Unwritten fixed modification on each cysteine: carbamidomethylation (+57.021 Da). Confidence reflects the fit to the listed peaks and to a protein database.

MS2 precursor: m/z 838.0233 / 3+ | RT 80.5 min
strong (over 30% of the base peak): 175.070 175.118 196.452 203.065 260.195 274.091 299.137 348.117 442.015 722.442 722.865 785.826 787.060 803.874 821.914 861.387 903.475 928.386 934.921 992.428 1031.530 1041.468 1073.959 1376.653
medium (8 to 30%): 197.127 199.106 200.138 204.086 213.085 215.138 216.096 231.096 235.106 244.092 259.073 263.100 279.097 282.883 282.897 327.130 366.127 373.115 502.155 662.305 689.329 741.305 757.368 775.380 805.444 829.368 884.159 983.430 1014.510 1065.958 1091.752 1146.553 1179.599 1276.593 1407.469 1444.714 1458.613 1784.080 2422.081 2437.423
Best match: DSYYDFDTETEDQKQEEELK
Confidence in the match: 0.99
Not ruled out: none
Chemical formula: C107H154N24O46
Monoisotopic mass: 2511.0449 Da
Bonds covered: 12 of 19
Protein match: Transcription elongation factor SPT6 (SUPT6H, A0A671U1N2)
Organism: Sparus aurata
Measured neutral mass: 2511.048 Da
Peak labels: 175.070 [a2] | 203.065 [b2] | 260.195 [y2] | 348.117 [b3-H2O] | 366.127 [b3] | 757.368 [y6-H2O] | 775.380 [y6] | 803.874 [y13(2+)] | 861.387 [y14(2+)] | 903.475 [y7] | 934.921 [y15(2+)] | 983.430 [y16-H2O(2+)] | 992.428 [y16(2+)] | 1014.510 [y8-NH3] | 1031.530 [y8] | 1073.959 [y17(2+)] | 1146.553 [y9] | 1376.653 [y11]

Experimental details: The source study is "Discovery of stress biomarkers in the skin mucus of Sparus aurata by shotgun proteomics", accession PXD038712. Origin (species): Sparus aurata. Sample conditions: material: skin mucus; treatment: hypoxia. Cleaved with trypsin. The spectra were recorded on Q Exactive.